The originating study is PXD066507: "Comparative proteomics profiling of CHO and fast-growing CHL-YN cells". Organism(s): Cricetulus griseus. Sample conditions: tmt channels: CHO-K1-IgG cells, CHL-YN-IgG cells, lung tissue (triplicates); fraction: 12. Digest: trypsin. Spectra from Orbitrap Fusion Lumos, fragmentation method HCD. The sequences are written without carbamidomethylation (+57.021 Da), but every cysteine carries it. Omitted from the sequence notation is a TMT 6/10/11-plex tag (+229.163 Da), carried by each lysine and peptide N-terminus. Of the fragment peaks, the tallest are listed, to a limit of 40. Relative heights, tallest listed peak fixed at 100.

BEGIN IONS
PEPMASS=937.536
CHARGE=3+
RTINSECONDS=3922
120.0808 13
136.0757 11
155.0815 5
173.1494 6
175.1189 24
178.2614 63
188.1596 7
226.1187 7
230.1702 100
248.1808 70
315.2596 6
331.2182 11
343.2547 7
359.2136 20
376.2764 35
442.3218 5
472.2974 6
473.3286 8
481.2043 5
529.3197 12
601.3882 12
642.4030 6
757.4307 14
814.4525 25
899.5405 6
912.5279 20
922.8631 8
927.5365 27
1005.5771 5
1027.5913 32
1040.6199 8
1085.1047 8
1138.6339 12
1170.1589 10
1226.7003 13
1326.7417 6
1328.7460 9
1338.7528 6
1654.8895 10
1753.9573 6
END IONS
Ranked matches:
- ELGIDGLIVTNTTVSRPTGLQGALR	90%
PTMs: only the fixed ones; Molecular formula: C119[13C]4H213N34[15N]O39; Share of listed intensity explained: 55%; Backbone bonds with an ion: 10 of 24; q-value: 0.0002; Species: Cricetulus griseus; Neutral mass: 2809.586 Da
Assigned peaks: 175.1189 (y1), 912.5279 (y9), 1027.5913 (y20 2+), 1085.1047 (y21 2+), 1170.1589 (y23 2+), 359.2136 (b1), 472.2974 (b2), 529.3197 (b3), 642.4030 (b4), 757.4307 (b5), 814.4525 (b6), 927.5365 (b7), 1040.6199 (b8), 1138.6339 (y11-NH3), 1338.7528 (y13-NH3), 1654.8895 (y16-NH3), 1753.9573 (y17-NH3), 331.2182 (a1), 899.5405 (a7), 230.1702 (tag ion)